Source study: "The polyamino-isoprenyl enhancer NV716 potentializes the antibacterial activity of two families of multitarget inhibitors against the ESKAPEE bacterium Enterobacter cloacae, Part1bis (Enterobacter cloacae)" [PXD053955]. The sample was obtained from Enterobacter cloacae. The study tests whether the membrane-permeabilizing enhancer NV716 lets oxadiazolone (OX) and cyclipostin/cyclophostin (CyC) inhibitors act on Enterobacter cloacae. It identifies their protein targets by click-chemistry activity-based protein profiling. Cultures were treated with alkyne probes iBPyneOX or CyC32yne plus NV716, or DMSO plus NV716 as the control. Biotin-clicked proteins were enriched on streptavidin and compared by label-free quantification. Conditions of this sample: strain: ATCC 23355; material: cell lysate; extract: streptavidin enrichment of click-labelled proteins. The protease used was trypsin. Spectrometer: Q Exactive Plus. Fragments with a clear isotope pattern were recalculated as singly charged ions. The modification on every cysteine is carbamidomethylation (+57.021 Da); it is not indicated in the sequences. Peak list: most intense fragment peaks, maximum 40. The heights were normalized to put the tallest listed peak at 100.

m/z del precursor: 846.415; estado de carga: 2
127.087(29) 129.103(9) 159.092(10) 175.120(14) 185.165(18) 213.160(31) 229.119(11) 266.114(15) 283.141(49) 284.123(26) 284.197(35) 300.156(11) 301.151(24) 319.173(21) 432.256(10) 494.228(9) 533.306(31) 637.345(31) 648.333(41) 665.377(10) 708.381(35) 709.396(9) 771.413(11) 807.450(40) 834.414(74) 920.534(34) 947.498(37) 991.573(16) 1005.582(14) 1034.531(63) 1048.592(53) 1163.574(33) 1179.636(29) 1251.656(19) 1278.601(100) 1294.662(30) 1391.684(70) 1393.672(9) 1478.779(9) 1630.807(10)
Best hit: EK[Carbamyl]IDESLWDTLSGR, fair, 80% or [Carbamyl]-EKIDESLWDTLSGR, speculative, 10%
These differ only in where the modification sits.
Measured neutral mass: 1690.815 Da
Ion assignments for the first candidate: 175.12 = y1, 319.17 = y3, 432.26 = y4, 533.31 = y5, 648.33 = y6, 834.41 = y7, 947.50 = y8, 1034.53 = y9, 1163.57 = y10, 1278.60 = y11, 1391.68 = y12, 301.15 = b2, 283.14 = b2-H2O, 284.12 = b2-NH3, 229.12 = int. ID, 159.09 = imm(W)